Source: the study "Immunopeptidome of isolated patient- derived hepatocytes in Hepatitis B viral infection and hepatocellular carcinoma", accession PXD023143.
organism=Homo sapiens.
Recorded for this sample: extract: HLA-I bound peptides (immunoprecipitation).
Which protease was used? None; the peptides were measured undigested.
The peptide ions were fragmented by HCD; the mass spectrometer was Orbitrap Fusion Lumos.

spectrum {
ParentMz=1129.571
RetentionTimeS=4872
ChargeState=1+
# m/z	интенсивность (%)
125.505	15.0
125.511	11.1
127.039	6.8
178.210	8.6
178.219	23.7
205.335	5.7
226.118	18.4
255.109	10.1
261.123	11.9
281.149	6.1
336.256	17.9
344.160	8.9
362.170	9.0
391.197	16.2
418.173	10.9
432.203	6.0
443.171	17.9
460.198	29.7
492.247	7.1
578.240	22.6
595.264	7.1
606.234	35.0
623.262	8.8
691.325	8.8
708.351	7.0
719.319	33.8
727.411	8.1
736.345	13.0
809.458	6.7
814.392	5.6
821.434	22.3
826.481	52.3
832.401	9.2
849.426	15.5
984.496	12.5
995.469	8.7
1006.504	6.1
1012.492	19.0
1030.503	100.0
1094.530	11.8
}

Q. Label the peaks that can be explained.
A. y2 = 281.15, y6 = 826.48, b4 = 460.20, b5 = 623.26, b6 = 736.35, b7 = 849.43, b8 = 1012.49, y6-17 = 809.46, b4-17 = 443.17, b5-17 = 606.23, b6-17 = 719.32, b7-17 = 832.40, b8-17 = 995.47, a4 = 432.20, a5 = 595.26, a6 = 708.35, a7 = 821.43, a8 = 984.50

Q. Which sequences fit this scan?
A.
- GMDRYLIYV: 99%

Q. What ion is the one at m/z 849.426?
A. The signal at m/z 849.426 corresponds to b7, namely the first 7 residues (GMDRYLI), charge 1+.

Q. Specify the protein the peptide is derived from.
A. Integrin beta-2 (ITGB2, P05107), residues 681 to 689.